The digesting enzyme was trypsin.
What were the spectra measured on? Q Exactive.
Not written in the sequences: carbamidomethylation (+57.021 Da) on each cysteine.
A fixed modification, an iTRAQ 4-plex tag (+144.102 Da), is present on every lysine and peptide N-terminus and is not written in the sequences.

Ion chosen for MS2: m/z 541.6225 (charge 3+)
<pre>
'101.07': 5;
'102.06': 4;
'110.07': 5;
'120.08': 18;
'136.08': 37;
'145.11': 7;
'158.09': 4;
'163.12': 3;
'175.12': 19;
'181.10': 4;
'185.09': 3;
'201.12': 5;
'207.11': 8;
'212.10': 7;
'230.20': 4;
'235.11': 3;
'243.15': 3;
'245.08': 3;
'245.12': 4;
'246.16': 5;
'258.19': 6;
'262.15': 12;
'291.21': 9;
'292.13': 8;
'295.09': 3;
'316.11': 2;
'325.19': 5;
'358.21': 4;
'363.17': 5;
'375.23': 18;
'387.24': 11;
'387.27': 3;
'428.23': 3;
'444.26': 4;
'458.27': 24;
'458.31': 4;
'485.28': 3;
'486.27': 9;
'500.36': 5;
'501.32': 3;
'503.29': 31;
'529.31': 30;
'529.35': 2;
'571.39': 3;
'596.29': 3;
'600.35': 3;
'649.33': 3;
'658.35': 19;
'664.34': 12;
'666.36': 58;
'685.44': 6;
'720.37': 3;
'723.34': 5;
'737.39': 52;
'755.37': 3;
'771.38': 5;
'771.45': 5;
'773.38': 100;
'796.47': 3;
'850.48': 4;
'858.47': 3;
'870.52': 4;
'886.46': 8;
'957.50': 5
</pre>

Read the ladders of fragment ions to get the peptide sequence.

The precursor's neutral mass is 1621.846 Da, given m/z 541.6225 and charge 3+.

y ions, from the C-terminus, starting at water plus a proton (19.018):
y1 175.12: +156.10 = R
y2 262.15: +87.03 = S
y3 375.23: +113.08 = L/I
y4 503.29: +128.06 = Q
y5 666.36: +163.07 = Y
y6 737.39: +71.03 = A
y7 850.48: +113.09 = L/I
Delta mass, final y ion to intact peptide (MH+): 772.37 = an unassigned stretch

The b series is read from the N-terminus and starts from a proton (1.007):
b1 258.19: +257.18 = L/I with the terminal +144.10
b2 387.24: +129.05 = E
b3 458.27: +71.03 = A
b4 529.31: +71.04 = A
b5 658.35: +129.04 = E
b6 773.38: +115.03 = D
b7 886.46: +113.08 = L/I
b8 957.50: +71.04 = A

The match is the peptide LEAAEDIAYQLSR. Its calculated mass is 1621.843 Da. Telling L from I takes more than these masses.

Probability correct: 99%
Assigned peaks:
  175.12 y1
  262.15 y2
  375.23 y3
  503.29 y4
  666.36 y5
  737.39 y6
  850.48 y7
  258.19 b1
  387.24 b2
  458.27 b3
  529.31 b4
  658.35 b5
  773.38 b6
  886.46 b7
  957.50 b8
  158.09 y1-NH3
  245.12 y2-NH3
  358.21 y3-NH3
  485.28 y4-H2O
  486.27 y4-NH3
  243.15 y4-H2O^2
  649.33 y5-NH3
  720.37 y6-NH3
  755.37 b6-H2O
  230.20 a1
  501.32 a4
  858.47 a7
  201.12 int LS
  207.11 int AY-CO
  235.11 int AY
  245.08 int ED
  292.13 int YQ
  316.11 int AED
  363.17 int AYQ
  101.07 Imm-Q
  102.06 Imm-E
  136.08 Imm-Y
  145.11 tag ion